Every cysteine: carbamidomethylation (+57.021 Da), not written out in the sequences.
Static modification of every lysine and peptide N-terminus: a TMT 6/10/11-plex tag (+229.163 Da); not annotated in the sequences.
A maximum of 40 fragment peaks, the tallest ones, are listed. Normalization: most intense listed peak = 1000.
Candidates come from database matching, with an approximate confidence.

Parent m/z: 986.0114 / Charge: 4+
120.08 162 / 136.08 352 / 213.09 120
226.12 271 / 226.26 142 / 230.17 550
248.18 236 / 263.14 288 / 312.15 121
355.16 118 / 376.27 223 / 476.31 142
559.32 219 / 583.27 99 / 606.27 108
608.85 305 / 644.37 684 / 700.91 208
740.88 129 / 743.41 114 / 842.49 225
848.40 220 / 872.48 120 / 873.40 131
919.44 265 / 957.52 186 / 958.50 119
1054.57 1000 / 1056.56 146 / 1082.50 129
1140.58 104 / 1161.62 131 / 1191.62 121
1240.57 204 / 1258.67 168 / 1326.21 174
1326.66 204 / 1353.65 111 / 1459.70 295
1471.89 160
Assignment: ESCLEAYTGIVQGLKGDQENVHPDVMLVQPR (strong, 90%)
Modified residues: only the fixed ones
Matched intensity: 42%
Cleavages seen: 11 of 30
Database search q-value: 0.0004
Protein match: Importin subunit beta-1 (KPNB1, Q14974)
Location: 763-793
Taxon: Homo sapiens
Measured neutral mass: 3940.016 Da
Order not fixed by the main ion series: E1-C3, L4-E5, T8-G9, V11-V21, M26-R31
Ions assigned: 1054.57 (y9), 230.17 (intact tag), 136.08 (imm(Y)), 919.44 (b6), 842.49 (y7), 848.40 (b5), 1240.57 (b9), 957.52 (y8), 1082.50 (b7), 1191.62 (y10), 312.15 (int(PDV)), 743.41 (y6), 1353.65 (b10), 606.27 (b3)

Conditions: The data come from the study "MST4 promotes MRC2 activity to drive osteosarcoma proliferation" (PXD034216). Organism of origin: Homo sapiens. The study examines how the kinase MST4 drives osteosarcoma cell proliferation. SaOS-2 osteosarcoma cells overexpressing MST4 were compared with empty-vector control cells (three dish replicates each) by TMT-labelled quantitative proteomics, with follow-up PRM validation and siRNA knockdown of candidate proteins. Conditions of this sample: strain: SaOS-2; material: osteosarcoma cells; tmt mix: MST4 overexpression and empty vector control, three replicates each. Proteins were subjected to digestion with trypsin. The spectra come from Orbitrap Fusion, and fragmentation was by HCD.